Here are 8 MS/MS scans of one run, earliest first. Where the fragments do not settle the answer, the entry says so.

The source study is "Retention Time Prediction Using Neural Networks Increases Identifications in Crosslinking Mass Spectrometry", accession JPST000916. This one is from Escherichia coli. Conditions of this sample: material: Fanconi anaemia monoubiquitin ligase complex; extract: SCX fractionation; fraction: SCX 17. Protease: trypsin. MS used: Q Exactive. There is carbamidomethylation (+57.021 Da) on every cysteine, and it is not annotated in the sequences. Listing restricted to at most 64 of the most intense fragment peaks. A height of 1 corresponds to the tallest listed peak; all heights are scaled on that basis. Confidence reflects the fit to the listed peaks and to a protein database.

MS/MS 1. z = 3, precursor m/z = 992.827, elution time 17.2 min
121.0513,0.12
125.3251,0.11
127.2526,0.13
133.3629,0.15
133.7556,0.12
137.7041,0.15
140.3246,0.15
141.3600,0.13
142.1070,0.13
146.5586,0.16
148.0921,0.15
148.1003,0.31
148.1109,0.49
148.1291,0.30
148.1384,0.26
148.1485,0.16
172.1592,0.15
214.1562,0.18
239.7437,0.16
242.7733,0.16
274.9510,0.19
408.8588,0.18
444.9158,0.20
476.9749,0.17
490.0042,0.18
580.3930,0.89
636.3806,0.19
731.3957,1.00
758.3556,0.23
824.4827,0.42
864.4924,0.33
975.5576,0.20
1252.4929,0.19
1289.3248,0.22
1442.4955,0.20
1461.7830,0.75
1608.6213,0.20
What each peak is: no ion series assigned
Best candidate: no peptide assigned
Measured neutral mass: 2975.459 Da

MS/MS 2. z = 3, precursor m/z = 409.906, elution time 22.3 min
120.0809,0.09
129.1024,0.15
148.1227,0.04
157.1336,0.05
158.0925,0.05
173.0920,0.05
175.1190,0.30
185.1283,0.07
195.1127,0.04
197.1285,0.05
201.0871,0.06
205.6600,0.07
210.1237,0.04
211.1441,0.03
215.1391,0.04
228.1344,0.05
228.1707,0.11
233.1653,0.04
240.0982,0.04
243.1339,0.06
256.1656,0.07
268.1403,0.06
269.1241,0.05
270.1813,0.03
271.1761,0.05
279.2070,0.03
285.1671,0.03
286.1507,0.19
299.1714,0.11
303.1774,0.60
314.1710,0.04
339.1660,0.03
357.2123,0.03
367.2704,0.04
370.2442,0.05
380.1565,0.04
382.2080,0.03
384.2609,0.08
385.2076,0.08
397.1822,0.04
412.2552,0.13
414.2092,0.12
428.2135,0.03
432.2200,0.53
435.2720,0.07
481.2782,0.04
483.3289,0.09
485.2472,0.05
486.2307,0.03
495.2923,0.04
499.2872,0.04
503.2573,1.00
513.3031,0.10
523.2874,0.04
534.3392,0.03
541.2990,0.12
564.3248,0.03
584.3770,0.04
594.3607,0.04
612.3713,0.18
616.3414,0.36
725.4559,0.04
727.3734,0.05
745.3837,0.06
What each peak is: 175.1190 is y1; 303.1774 is y2; 432.2200 is y3; 503.2573 is y4; 616.3414 is y5; 745.3837 is y6; 228.1707 is b2; 370.2442 is b4; 483.3289 is b5; 612.3713 is b6; 725.4559 is b7; 158.0925 is y1-NH3; 285.1671 is y2-H2O; 286.1507 is y2-NH3; 414.2092 is y3-H2O; 485.2472 is y4-H2O; 486.2307 is y4-NH3; 727.3734 is y6-H2O; 211.1441 is b2-NH3; 233.1653 is b5-H2O^2; 594.3607 is b6-H2O; 584.3770 is a6; 157.1336 is int. AL-CO; 173.0920 is int. AE-CO; 185.1283 is int. AL; 201.0871 is int. AE; 215.1391 is int. LE-CO; 243.1339 is int. LE; 256.1656 is int. AAL; 271.1761 is int. KAA; 314.1710 is int. ALE; 384.2609 is int. KAAL; 385.2076 is int. AALE
Best candidate: VKAALELAEQR
Assignment confidence: 98%
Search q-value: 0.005 | Measured neutral mass: 1226.696 Da

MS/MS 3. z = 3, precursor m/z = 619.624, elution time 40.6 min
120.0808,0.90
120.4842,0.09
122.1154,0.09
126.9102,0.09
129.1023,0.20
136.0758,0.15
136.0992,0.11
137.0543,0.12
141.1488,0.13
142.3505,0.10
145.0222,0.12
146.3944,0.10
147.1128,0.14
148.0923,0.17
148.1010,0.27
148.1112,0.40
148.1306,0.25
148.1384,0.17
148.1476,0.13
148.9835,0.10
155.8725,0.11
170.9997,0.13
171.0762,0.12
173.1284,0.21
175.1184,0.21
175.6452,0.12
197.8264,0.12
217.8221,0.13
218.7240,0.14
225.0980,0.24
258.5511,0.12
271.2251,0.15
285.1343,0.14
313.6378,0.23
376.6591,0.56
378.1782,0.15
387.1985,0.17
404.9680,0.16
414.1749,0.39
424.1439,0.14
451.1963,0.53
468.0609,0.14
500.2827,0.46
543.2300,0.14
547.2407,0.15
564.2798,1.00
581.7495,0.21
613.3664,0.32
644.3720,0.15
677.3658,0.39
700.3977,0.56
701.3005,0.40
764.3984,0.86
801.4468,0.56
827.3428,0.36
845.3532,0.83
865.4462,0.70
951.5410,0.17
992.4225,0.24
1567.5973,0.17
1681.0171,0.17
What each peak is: no ion series assigned
Best candidate: unknown
Measured neutral mass: 1855.850 Da

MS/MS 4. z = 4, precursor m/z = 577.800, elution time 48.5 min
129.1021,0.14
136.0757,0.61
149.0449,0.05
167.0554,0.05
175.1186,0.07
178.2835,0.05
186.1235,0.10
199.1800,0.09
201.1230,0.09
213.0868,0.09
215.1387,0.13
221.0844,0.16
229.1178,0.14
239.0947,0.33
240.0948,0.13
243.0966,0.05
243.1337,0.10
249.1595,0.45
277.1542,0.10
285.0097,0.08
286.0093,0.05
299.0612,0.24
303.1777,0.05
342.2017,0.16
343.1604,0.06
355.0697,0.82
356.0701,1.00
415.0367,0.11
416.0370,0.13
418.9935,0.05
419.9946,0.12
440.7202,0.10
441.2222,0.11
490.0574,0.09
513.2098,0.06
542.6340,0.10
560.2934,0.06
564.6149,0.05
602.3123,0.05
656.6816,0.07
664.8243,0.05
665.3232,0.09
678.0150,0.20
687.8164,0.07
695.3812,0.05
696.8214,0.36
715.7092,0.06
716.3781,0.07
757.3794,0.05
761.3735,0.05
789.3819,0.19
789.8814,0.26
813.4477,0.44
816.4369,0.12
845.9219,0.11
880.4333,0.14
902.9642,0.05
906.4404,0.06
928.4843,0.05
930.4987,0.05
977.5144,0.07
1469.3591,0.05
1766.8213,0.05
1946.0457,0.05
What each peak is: no ion series assigned
Best candidate: none found
Measured neutral mass: 2307.171 Da

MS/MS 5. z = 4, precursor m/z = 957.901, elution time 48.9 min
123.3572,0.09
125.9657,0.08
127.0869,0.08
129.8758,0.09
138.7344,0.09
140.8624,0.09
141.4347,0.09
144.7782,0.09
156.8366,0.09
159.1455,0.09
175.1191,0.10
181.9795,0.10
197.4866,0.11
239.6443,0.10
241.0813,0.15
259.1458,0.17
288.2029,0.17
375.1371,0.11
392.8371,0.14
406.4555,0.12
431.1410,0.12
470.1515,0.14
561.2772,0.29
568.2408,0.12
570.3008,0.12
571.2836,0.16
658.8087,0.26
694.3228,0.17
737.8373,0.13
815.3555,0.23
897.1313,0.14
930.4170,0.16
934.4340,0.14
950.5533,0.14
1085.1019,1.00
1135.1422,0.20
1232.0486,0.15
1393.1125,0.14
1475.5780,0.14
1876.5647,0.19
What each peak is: no ion series assigned
Best candidate: not identified
Measured neutral mass: 3827.575 Da

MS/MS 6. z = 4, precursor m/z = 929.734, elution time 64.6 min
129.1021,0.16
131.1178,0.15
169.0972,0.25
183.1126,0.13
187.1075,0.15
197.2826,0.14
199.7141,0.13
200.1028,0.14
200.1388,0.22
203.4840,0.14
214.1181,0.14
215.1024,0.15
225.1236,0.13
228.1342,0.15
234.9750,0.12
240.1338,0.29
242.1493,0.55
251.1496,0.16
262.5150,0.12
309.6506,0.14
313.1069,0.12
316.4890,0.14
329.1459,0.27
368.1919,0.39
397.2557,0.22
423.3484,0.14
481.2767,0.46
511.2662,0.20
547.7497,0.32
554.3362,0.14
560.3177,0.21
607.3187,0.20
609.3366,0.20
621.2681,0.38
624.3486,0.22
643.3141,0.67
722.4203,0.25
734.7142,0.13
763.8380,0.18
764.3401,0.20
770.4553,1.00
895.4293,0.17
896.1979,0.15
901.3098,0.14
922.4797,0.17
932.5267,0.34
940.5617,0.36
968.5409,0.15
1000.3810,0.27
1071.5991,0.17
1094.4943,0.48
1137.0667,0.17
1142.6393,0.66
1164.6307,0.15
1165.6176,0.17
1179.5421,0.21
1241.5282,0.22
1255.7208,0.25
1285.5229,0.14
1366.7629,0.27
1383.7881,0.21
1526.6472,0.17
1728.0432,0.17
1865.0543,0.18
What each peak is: no ion series assigned
Best candidate: unidentified
Measured neutral mass: 3714.907 Da

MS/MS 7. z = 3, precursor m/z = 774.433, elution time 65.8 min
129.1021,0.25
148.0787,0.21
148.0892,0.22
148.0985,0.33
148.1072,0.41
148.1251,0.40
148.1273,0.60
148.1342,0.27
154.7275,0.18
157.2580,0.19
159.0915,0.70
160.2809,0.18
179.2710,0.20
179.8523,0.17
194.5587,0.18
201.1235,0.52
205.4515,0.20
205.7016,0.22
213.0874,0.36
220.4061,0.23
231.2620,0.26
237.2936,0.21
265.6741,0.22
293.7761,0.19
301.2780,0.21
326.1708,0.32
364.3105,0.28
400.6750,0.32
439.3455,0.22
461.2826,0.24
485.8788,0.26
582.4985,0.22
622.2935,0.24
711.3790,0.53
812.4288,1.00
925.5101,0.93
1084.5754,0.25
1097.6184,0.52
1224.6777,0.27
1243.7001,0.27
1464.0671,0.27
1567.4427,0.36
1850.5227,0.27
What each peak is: 461.2826 is y4; 711.3790 is y6; 812.4288 is y7; 925.5101 is y8; 1224.6777 is y10; 1097.6184 is b10; 129.1021 is y1-H2O; 201.1235 is a2; 159.0915 is imm(W)
Best candidate: DIIKDGILTQWLLTSYSARK
Assignment confidence: 90%
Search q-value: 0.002 | Measured neutral mass: 2320.277 Da

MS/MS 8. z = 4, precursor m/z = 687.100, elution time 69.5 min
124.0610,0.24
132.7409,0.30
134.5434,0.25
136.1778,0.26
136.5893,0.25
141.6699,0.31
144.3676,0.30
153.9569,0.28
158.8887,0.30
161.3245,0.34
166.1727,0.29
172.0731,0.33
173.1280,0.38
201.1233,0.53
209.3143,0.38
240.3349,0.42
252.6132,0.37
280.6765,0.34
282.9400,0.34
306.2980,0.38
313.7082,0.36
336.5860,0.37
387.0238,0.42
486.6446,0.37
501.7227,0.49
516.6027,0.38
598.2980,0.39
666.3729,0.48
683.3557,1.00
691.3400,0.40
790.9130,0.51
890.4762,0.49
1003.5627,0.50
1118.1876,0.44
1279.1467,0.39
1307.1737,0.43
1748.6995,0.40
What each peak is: 890.4762 is y7; 1003.5627 is y8; 666.3729 is y11^2; 683.3557 is b6
Best candidate: MITHISPLGSMDMLSQLEVDMLKR
Assignment confidence: 60%
Measured neutral mass: 2744.371 Da